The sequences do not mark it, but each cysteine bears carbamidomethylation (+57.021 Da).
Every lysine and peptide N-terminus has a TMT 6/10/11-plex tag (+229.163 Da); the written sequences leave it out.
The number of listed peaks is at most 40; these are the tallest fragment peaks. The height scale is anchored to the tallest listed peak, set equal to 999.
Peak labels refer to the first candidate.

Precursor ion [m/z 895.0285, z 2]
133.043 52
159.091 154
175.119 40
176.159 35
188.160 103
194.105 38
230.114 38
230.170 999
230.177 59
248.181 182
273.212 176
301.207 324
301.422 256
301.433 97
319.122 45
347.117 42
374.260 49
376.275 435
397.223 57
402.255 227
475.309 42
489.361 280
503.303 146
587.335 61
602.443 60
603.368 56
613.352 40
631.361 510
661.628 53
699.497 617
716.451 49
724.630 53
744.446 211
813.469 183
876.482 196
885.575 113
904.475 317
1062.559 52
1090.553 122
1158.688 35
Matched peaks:
* 133.043 = C(cam) immonium
* 159.091 = W immonium
* 230.114 = internal TQ
* 230.170 = tag ion
* 273.212 = a1+
* 301.207 = b1+
* 319.122 = internal CW-CO
* 347.117 = internal CW
* 374.260 = a2+
* 376.275 = y1+
* 397.223 = internal WPL
* 402.255 = b2+
* 475.309 = a3+
* 489.361 = y2+
* 503.303 = b3+
* 602.443 = y3+
* 603.368 = a4+
* 613.352 = b4-H2O+
* 631.361 = b4+
* 699.497 = y4+
* 716.451 = a5+
* 744.446 = b5+
* 876.482 = a6+
* 885.575 = y5+
* 904.475 = b6+
* 1062.559 = a7+
* 1090.553 = b7+
* 1158.688 = y7+
Call: ATTQLCWPLLK [confident]
Calculated mass: 1788.0374 Da
Precursor error: +2.8 ppm
Bond coverage: 10 of 10
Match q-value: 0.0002
Protein match: Exportin-5 (Xpo5, Q924C1)

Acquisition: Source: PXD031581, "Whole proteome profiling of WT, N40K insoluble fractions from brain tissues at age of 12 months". Origin (species): Mus musculus. Sample details: run type: fraction series; material: hippocampus; time: 12 months of age; extract: RIPA-insoluble fraction (8 M urea, 2% SDS); tmt mix: wild type and N40K transgenic; fraction: 36. Protease used: trypsin. Setup: Q Exactive HF, HCD.